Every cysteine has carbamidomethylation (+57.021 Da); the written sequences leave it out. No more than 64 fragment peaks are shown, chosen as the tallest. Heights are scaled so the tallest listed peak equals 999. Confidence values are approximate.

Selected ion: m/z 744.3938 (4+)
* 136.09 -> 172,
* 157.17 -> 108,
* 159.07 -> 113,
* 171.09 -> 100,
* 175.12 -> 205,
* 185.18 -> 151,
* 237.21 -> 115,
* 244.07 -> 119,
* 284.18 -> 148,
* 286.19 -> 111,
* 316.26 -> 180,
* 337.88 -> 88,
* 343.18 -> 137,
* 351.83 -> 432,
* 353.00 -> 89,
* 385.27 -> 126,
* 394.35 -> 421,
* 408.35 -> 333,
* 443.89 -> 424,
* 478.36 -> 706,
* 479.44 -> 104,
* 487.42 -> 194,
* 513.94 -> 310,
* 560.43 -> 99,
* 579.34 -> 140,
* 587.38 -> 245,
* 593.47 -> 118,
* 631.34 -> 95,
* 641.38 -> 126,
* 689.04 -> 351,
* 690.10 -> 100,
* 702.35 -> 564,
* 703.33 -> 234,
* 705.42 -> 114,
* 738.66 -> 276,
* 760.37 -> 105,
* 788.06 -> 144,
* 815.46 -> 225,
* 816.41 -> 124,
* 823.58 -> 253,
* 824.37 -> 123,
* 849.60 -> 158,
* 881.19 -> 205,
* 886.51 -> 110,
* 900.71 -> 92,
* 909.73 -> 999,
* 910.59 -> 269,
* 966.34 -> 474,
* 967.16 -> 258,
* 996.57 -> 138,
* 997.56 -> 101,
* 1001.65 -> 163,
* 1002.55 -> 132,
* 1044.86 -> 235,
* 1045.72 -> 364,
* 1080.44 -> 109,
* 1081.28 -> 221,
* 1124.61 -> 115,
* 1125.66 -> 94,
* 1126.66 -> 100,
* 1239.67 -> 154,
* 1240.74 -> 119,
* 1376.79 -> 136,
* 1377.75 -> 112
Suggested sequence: VHAHADAIASALGDAVVHDKFFDTVLVR
Estimated confidence: very high, 99%
Also possible: none close
Chemical formula: C134H208N38O39
Calculated monoisotopic mass: 2973.5461 Da
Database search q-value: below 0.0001
Taxon: Mycolicibacterium smegmatis
Observed mass: 2973.546 Da
Residues the ladder does not order: V1-H2, A3-D6, A7-I8, F22-D23, T24-V27
Identified fragments:
175.12 y1
237.21 b2
316.26 b6^2+
351.83 b7^2+ or y6^2+
408.35 b8^2+
443.89 b9^2+ or b14^3+
487.42 b10^2+
579.34 b12^2+ or b18^3+
587.38 y5
631.34 b6
689.04 y11^2+
702.35 b7 or y6
738.66 y12^2+
788.06 y13^2+
815.46 b8
816.41 b8 isotope
823.58 y14^2+
849.60 y7
881.19 y15^2+
886.51 b9
909.73 y16^2+
966.34 y17^2+
996.57 y8
997.56 y8 isotope
1001.65 y18^2+
1080.44 y20^2+
1124.61 y9
1125.66 y9 isotope
1239.67 y10
1240.74 y10 isotope
1376.79 y11
1377.75 y11 isotope

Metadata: Derived from Mycolicibacterium smegmatis. The sample: material: whole cells; medium: Middlebrook 7H9; time: mid-exponential phase (OD600 0.8); genotype: wild type. Cleavage enzyme: trypsin. Source instrument: Orbitrap Fusion. Low-resolution MS/MS; allow 0.5 m/z on fragment masses.